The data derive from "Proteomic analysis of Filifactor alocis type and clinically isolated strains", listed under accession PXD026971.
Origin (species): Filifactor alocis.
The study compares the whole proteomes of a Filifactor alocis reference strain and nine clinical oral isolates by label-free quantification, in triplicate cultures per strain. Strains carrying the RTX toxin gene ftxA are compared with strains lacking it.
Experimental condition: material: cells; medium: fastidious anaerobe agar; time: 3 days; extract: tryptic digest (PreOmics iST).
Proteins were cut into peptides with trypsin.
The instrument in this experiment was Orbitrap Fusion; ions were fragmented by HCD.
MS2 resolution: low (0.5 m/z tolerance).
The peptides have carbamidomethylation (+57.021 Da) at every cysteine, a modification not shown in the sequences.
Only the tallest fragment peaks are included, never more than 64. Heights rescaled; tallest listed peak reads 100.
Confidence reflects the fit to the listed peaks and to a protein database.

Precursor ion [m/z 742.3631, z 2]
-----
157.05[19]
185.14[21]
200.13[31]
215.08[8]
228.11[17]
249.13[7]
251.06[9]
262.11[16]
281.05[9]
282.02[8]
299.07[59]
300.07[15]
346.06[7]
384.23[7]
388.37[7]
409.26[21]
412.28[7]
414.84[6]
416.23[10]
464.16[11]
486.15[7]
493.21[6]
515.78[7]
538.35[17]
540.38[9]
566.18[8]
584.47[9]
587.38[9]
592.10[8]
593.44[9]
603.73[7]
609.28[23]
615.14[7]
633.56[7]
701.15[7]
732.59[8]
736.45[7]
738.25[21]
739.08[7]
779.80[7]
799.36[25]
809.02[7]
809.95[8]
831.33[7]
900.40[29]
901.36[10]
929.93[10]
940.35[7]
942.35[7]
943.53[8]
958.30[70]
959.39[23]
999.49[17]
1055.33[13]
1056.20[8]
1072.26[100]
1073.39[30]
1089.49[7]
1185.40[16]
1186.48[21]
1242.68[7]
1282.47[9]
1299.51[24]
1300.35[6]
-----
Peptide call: AINLNGYEAEFSR
Reliability: confident
Monoisotopic mass: 1482.7103 Da
Backbone bonds with an ion: 9 of 12
Species: Filifactor alocis
Stretches of unproven order: A1-I2, G6-Y7, S12-R13
Explained peaks: 262.11: y2, 409.26: y3, 538.35: y4, 609.28: y5, 738.25: y6, 958.30: y8, 1072.26: y9, 1185.40: y10, 593.44: y10++, 1299.51: y11, 185.14: b2, 299.07: b3, 412.28: b4, 592.10: y5-NH3, 940.35: y8-H2O, 1055.33: y9-NH3, 1282.47: y11-NH3, 281.05: b3-H2O, 566.18: b6-NH3, 384.23: a4, 157.05: a2 or y1-H2O, 739.08: y6 13C, 959.39: y8 13C, 1056.20: y9-NH3 13C, 1073.39: y9 13C, 1300.35: y11 13C